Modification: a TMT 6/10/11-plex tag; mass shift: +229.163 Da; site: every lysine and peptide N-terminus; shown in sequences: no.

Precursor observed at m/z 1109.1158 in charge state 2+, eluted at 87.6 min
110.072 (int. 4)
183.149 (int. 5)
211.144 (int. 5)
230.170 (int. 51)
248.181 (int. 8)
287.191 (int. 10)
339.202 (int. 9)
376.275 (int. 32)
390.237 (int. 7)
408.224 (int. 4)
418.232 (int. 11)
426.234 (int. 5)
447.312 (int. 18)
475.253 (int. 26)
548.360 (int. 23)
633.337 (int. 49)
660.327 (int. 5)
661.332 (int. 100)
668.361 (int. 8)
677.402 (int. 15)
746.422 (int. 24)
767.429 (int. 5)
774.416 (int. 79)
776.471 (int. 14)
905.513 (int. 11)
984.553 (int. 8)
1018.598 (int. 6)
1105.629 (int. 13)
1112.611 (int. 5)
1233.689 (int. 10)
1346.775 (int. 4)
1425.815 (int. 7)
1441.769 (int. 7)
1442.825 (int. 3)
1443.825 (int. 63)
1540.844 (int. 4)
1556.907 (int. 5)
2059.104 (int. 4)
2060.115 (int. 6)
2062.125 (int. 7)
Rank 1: GMGWIPIQSLEVETAK
Confidence: firm
Modifications: only the fixed ones | Elemental formula: C95[13C]8H167N21[15N]2O28S | Mass error: -5.0 ppm | Observed mass: 2216.217 Da | Residues the ladder does not order: none
What each peak is:
183.149 → internal-IP-28
211.144 → internal-IP
230.170 → cleaved tag
287.191 → b1
339.202 → internal-PIQ
376.275 → y1
390.237 → a2
418.232 → b2
426.234 → internal-PIQS
447.312 → y2
475.253 → b3
548.360 → y3
633.337 → a4
661.332 → b4
668.361 → internal-PIQSLE
677.402 → y4
746.422 → a5
774.416 → b5
776.471 → y5
905.513 → y6
984.553 → b7
1018.598 → y7
1105.629 → y8
1112.611 → b8
1233.689 → y9
1346.775 → y10
1425.815 → y11-18
1441.769 → b11
1443.825 → y11
1540.844 → b12
1556.907 → y12

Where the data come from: Sample from Equus caballus. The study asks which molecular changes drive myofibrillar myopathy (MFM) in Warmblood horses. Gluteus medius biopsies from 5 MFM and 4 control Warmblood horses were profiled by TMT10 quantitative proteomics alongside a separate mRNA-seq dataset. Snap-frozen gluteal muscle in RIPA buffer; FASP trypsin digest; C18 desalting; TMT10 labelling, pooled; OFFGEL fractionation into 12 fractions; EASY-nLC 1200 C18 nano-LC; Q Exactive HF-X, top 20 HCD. Experimental condition: strain: Warmblood; material: gluteus medius muscle; mixed groups: myofibrillar myopathy and control horses in one TMT10 set; extract: RIPA buffer protein extract, tryptic peptides. Proteins were cut into peptides with trypsin.